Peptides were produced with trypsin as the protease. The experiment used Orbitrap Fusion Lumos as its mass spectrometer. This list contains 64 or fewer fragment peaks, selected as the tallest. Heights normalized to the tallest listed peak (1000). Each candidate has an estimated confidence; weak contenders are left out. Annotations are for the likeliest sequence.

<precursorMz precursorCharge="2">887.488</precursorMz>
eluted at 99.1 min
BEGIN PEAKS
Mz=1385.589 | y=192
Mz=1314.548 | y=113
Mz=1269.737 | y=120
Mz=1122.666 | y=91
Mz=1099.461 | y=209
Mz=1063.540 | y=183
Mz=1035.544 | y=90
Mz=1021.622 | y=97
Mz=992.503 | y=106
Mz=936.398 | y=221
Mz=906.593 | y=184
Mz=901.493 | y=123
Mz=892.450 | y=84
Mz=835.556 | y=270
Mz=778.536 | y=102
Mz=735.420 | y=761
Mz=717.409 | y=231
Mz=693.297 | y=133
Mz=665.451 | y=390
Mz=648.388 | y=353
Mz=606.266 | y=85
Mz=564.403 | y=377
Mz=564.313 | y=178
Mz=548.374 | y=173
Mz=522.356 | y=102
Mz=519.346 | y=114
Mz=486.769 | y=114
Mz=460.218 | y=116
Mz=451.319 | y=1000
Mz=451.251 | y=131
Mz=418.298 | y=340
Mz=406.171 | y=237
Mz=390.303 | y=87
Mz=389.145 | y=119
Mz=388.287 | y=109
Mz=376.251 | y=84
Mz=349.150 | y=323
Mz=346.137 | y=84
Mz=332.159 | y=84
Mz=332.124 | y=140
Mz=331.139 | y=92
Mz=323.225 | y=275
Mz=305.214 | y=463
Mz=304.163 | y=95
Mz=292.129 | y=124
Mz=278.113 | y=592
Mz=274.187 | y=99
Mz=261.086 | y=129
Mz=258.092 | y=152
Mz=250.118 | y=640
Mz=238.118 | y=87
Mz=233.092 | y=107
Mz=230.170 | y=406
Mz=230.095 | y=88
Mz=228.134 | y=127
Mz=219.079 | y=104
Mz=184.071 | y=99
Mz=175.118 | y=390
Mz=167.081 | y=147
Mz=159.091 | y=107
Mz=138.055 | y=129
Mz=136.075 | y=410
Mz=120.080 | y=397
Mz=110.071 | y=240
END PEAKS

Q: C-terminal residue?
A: K, lysine.

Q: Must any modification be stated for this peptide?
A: Yes, the peptide is modified: a TMTpro tag on K14.

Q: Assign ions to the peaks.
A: 451.32 is y1 +K(tmtpro), 564.40 is y2 +L, 665.45 is y3 +T, 778.54 is y4 +L, 835.56 is y5 +G, 906.59 is y6 +A, 1021.62 is y7 +D, 1122.67 is y8 +T, 1269.74 is y9 +F, 278.11 is b2 +NY, 349.15 is b3 +A, 406.17 is b4 +G, 261.09 is b2-NH3, 331.14 is b3-H2O, 332.12 is b3-NH3, 389.15 is b4-NH3, 250.12 is a2, 228.13 is int(AGV), 292.13 is int(YAG), 304.16 is int(GVF), 120.08 is immonium F, 136.08 is immonium Y, 305.21 is whole tag

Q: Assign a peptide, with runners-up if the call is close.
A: {"NYAGVFTDAGLTLK(tmtpro)": "99%"}

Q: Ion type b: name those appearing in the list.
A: b2, b3 and b4.

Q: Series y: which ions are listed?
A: y1, y2, y3, y4, y5, y6, y7, y8 and y9.

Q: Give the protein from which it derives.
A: Complement C3 (C3, Q2UVX4, Bos taurus), residues 632 to 645.